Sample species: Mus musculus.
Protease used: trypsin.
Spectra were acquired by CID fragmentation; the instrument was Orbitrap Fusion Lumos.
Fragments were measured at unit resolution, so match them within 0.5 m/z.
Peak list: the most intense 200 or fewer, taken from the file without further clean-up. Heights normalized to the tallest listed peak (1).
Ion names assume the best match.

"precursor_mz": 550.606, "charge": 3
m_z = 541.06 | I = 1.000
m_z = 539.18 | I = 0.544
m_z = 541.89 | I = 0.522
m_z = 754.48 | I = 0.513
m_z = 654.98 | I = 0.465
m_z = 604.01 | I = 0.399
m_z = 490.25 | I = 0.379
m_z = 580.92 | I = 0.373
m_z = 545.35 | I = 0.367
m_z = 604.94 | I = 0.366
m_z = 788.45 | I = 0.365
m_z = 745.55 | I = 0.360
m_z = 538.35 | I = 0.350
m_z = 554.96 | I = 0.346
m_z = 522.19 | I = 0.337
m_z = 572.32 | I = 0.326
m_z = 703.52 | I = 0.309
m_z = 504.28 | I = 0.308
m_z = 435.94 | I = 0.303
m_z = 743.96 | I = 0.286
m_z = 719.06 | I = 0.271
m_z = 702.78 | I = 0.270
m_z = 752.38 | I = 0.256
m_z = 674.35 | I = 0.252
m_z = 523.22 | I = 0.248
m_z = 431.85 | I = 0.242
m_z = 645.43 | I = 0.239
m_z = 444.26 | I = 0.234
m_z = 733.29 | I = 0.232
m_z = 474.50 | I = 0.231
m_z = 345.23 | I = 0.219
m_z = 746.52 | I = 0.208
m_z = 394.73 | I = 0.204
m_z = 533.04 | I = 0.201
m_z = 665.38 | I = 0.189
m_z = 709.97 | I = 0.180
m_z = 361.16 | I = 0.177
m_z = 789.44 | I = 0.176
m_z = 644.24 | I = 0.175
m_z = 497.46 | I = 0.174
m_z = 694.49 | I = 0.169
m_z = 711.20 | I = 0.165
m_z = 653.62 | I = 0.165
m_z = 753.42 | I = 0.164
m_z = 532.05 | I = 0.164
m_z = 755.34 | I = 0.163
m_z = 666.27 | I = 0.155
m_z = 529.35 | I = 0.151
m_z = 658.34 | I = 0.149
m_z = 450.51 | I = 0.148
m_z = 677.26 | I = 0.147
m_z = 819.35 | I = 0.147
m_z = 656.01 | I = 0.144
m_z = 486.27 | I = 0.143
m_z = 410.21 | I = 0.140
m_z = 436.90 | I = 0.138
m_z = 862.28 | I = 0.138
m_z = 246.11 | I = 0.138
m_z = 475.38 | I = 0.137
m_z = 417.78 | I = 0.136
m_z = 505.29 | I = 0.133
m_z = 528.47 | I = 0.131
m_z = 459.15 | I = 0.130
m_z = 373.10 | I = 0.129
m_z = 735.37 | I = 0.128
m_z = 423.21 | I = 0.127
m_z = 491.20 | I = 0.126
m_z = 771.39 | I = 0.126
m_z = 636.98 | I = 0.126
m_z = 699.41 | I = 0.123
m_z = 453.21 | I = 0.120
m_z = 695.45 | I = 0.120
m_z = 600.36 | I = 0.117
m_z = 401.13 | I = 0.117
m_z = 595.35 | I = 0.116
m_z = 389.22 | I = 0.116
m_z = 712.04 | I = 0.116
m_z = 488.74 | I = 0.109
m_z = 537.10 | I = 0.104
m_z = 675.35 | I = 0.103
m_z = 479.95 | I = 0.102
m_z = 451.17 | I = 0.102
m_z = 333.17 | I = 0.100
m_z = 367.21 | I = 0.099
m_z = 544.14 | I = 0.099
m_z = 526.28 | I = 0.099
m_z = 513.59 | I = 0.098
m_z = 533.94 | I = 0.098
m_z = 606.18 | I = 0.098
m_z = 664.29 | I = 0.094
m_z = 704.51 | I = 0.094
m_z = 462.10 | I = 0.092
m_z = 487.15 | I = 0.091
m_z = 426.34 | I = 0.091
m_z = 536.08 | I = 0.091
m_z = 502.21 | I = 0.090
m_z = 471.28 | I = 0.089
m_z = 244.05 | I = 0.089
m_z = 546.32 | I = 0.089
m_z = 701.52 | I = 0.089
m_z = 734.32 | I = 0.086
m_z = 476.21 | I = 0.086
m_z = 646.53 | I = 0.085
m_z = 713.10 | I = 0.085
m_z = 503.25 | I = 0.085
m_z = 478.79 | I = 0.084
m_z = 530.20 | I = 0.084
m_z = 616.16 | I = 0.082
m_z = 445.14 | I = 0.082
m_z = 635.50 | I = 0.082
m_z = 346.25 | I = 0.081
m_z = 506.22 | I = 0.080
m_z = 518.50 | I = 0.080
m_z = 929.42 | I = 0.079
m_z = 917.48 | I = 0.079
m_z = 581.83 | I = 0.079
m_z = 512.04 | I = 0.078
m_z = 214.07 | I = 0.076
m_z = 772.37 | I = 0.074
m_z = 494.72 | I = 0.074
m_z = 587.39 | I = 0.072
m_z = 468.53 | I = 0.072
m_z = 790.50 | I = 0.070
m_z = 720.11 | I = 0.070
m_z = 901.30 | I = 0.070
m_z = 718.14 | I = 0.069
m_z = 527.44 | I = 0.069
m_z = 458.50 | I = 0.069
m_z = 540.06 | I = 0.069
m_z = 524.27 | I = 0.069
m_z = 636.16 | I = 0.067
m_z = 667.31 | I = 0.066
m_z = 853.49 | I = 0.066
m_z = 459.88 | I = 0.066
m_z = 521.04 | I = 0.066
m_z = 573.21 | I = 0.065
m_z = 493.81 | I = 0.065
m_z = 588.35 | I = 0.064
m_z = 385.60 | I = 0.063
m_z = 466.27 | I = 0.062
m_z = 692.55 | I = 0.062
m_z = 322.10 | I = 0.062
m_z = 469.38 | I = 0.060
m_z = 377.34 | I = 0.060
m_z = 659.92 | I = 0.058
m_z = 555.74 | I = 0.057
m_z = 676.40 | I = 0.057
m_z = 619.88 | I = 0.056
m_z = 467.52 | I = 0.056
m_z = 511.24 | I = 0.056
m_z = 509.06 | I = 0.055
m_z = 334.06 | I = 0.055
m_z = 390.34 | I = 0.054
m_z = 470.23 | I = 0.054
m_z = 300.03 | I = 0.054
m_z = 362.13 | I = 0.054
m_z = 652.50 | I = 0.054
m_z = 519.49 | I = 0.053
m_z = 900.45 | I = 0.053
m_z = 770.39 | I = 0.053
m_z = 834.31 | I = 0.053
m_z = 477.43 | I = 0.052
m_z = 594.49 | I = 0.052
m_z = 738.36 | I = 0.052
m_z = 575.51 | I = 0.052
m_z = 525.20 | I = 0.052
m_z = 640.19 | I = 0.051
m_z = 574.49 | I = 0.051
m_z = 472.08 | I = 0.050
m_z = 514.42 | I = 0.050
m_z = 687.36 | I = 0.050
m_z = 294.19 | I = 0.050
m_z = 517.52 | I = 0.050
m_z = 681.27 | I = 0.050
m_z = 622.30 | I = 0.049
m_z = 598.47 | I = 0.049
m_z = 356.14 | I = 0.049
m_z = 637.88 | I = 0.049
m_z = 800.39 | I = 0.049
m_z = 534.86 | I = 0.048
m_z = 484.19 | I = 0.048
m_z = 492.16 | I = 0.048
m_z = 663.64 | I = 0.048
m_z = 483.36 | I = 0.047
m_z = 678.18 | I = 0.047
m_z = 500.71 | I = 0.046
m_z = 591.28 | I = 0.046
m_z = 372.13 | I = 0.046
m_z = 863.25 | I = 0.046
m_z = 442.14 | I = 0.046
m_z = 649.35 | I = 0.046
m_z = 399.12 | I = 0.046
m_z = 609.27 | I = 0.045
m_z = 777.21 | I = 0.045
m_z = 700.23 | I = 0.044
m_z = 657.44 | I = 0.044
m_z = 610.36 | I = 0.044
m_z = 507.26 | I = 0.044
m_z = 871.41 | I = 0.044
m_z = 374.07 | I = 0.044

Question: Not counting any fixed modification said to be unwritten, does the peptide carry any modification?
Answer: No modifications to list.

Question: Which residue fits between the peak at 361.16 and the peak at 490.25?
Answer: A residue mass of 129.04, that of glutamate (E), matches the observed gap of 129.09.

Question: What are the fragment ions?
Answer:
y13++	754.48
b11++	604.01
b5	490.25
y10++	580.92
y5	545.35
y7	788.45
y12++	719.06
b13++	702.78
b14++	752.38
y6	674.35
b8++	431.85
y11++	645.43
y4	444.26
b7	733.29
y3	345.23
y7++	394.73
b4	361.16
y7 isotope	789.44
b8	862.28
y2	246.11
b5 isotope	491.20
b9++	488.74
y6 isotope	675.35
b7++	367.21
y4-H2O	426.34
y5 isotope	546.32
b7 isotope	734.32
y4 isotope	445.14
y8	917.48
b3	214.07
b4 isotope	362.13
b8 isotope	863.25

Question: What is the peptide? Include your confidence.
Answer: AAAFEDQENETVVVK
Reliability: 0.99
Close rivals: nothing close

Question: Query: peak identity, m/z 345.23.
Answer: The ion y3 gives the peak at m/z 345.23; it corresponds to the last 3 residues (VVK), charge 1+.

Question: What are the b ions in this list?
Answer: b3, b4, b5, b7, b8, b9, b11, b13 and b14.

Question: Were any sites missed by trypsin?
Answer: Count: 0.